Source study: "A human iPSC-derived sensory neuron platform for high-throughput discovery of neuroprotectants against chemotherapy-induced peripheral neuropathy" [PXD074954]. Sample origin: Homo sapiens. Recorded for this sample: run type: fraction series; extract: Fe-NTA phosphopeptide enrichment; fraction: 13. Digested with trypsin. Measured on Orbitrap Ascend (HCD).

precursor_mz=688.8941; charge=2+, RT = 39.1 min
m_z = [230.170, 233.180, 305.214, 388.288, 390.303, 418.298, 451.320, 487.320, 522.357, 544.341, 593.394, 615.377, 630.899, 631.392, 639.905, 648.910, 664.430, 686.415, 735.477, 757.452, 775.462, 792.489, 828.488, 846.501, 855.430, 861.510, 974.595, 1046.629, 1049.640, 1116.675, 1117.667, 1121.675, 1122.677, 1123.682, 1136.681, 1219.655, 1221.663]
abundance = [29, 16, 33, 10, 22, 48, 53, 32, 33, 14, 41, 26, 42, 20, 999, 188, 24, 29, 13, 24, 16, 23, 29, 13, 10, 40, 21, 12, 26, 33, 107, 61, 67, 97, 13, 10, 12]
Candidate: (tmtpro)-IS(ph)QAAAK(tmtpro), 99%
Mods: a TMTpro tag on the N-terminus, phosphorylation on S2 and a TMTpro tag on K7 | Intensity explained: 65% | Cleavages seen: 6 of 6 | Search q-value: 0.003 | From protein: 4-aminobutyrate aminotransferase, mitochondrial (ABAT, P80404) | Position in protein: 28-34 | Taxon: Homo sapiens | Neutral mass: 1375.774 Da | Order taken from the database: none
Peaks accounted for: cleaved tag 305.214, a1 390.303, b1 418.298, y1 451.320, b2-H3PO4 487.320, y2 522.357, y3 593.394, b3-H3PO4 615.377, precursor-H3PO4++ 639.905, y4 664.430, b4-H3PO4 686.415, b5-H3PO4 757.452, y5-NH3 775.462, y5 792.489, b6-H3PO4 828.488, b5 855.430, y6-H3PO4 861.510